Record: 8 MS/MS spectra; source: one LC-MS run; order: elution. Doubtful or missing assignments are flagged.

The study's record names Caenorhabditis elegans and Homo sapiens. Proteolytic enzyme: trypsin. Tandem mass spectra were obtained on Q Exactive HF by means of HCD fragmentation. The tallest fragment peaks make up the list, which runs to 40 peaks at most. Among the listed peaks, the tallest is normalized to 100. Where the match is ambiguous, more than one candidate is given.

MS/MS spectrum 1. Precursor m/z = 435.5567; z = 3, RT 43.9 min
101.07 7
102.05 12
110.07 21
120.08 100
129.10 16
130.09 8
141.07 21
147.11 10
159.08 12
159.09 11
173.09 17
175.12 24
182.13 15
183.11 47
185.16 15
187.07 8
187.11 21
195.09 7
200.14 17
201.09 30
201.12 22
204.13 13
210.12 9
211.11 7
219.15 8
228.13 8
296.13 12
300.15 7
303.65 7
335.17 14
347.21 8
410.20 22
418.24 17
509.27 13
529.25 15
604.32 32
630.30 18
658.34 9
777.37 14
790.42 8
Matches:
1. ADINTK(+58.01)WAATR (75%)
Identified fragments: a2 = 159.08, W immonium = 159.09, y1 = 175.12, b2 = 187.07, b3 = 300.15, y3 = 347.21, y4 = 418.24, y5 = 604.32, y6 = 790.42

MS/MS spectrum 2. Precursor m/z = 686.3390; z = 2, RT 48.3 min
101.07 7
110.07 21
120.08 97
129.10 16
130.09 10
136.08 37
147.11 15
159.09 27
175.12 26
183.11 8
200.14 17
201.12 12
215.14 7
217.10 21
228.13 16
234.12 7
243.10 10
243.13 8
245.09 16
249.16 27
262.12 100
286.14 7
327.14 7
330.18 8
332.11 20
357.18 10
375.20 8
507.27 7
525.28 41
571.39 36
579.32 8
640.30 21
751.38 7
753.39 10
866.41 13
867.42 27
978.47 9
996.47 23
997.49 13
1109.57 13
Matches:
1. FNIENIDGPHSK with an M+1 precursor (99%)
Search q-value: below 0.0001 | Order not shown by the fragments: F1-N2, G8-S11
Identified fragments: H immonium = 110.07, F immonium = 120.08, y1-H2O = 129.10, y1-NH3 = 130.09, y1 = 147.11, internal-NI-CO = 200.14, internal-IE-CO = 215.14, internal-NI = 228.13, a2 = 234.12, internal-IE = 243.13, b2-NH3 = 245.09, b2 = 262.12, internal-IDG = 286.14, internal-NIE = 357.18, b3 = 375.20, y5-H2O = 507.27, y5 = 525.28, y6 = 640.30, y7 = 753.39, y8 = 867.42, y9-H2O = 978.47, y9 = 996.47, y10 = 1109.57

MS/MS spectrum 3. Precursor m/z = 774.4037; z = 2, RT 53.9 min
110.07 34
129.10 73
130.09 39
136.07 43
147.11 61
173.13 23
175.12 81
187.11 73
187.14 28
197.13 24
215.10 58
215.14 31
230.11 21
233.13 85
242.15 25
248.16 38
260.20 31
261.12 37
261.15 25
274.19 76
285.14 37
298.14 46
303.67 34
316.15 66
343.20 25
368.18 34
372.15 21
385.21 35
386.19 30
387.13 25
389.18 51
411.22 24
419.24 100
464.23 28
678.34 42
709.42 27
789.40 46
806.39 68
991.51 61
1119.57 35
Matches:
1. DVTLQK(+57.02)QC(+57.02)VPFR (75%)
Identified fragments: y1 = 175.12, a2 = 187.11, b2 = 215.10, b3-H2O = 298.14, b3 = 316.15, internal-TLQ = 343.20, b4-H2O = 411.22, y3 = 419.24, y5 = 678.34, y6 = 806.39, y7 = 991.51, y8 = 1119.57

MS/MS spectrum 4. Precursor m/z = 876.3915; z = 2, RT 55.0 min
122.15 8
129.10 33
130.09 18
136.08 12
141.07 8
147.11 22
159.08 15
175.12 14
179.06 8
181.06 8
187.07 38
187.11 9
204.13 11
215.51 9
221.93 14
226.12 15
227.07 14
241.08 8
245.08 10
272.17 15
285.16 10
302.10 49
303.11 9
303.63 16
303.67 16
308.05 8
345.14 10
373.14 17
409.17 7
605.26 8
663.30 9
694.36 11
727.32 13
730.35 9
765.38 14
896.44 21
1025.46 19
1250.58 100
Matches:
1. GEDAQPQEMASTSFPR with an M+1 precursor (99%)
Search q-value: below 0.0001 | Order not shown by the fragments: G1-E2, P6-Q7, S11-F14
Identified fragments: a2 = 159.08, y1 = 175.12, b2 = 187.07, internal-QP = 226.12, internal-ED-H2O = 227.07, internal-ED = 245.08, y2 = 272.17, b3 = 302.10, a4 = 345.14, b4 = 373.14, y6 = 694.36, y7 = 765.38, y8 = 896.44, y9 = 1025.46, y11 = 1250.58

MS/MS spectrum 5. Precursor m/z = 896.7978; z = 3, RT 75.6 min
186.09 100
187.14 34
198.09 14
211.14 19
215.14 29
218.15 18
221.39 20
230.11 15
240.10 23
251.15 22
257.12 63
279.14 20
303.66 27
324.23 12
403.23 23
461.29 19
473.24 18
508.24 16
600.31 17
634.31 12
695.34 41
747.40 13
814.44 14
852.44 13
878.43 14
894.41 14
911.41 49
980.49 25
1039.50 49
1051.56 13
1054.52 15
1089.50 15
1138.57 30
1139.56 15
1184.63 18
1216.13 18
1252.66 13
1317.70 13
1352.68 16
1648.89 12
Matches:
1. NAAPILHLSGM(+15.99)DVTIVKTDYEGQAK with an M+1 precursor (90%)
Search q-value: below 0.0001 | Order not shown by the fragments: N1-A2, P4-L6, H7-I15, T18-D19, Y20-E21, G22-Q23, A24-K25
Identified fragments: b2 = 186.09, internal-TI-CO = 187.14, internal-PI = 211.14, internal-TI = 215.14, y2 = 218.15, b3-NH3 = 240.10, internal-LH = 251.15, b3 = 257.12, internal-PIL = 324.23, y4 = 403.23, internal-PILH = 461.29, internal-KTDY = 508.24, y6 = 695.34, y8 = 911.41, y9 = 1039.50, y19++ = 1054.52, y10 = 1138.57, y22++ = 1216.13

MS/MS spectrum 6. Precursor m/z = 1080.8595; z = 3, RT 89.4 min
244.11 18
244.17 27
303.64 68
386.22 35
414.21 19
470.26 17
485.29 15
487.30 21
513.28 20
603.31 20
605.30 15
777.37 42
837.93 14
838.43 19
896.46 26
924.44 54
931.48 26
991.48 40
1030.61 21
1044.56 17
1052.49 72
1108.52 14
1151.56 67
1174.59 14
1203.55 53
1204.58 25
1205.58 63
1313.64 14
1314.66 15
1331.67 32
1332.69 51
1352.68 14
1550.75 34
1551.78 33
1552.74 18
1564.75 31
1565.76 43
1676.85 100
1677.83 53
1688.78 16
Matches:
1. RYLGDASVEPDPLQM(+15.99)PTFPPDYGFPERK with an M+2 precursor (90%)
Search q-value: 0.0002 | Order not shown by the fragments: R1-D5, A6-E9, P10-D11, P12-M15, P16-T17, P20-D21, Y22-K28
Identified fragments: y10++ = 603.31, b5 = 605.30, y7 = 896.46, b9 = 991.48, y9 = 1108.52, b11 = 1203.55, y10 = 1205.58, y11 = 1352.68, y13 = 1550.75, b15 = 1688.78

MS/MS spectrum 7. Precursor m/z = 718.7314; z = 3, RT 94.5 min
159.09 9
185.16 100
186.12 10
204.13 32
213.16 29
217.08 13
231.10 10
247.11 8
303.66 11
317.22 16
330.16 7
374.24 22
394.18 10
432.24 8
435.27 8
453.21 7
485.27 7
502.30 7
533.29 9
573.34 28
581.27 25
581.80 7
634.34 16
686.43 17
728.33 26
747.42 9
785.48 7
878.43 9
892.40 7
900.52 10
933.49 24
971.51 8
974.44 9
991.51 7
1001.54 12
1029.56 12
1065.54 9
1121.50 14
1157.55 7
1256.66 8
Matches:
1. VISELNGK(+57.02)NIEDVIAQGIGK (65%)
Identified fragments: a2 = 185.16, y2-H2O = 186.12, y2 = 204.13, b2 = 213.16, internal-SE = 217.08, y3 = 317.22, internal-ISE = 330.16, y4 = 374.24, y5-NH3 = 485.27, y5 = 502.30, y6 = 573.34, y7 = 686.43, y8 = 785.48, y9 = 900.52, y18++ = 971.51, y10 = 1029.56, y12 = 1256.66

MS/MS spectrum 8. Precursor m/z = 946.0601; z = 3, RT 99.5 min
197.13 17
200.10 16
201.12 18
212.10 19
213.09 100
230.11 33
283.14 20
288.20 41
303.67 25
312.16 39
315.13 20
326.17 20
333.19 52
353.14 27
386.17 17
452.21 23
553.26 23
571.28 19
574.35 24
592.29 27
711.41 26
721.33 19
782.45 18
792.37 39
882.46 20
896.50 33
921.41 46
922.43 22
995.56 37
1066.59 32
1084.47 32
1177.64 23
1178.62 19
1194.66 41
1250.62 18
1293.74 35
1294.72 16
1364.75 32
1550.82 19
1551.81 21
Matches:
1. PDITEC(+57.02)KEEDIMC(+57.02)MYEAEMQWK (90%)
Mass error: +0.5 ppm | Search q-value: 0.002 | Order not shown by the fragments: P1-D2, T4-M14, M19-Q20, W21-K22
Identified fragments: b2 = 213.09, b3 = 326.17, y2 = 333.19, y4 = 592.29, y5 = 721.33, y6 = 792.37, y7 = 921.41, y8 = 1084.47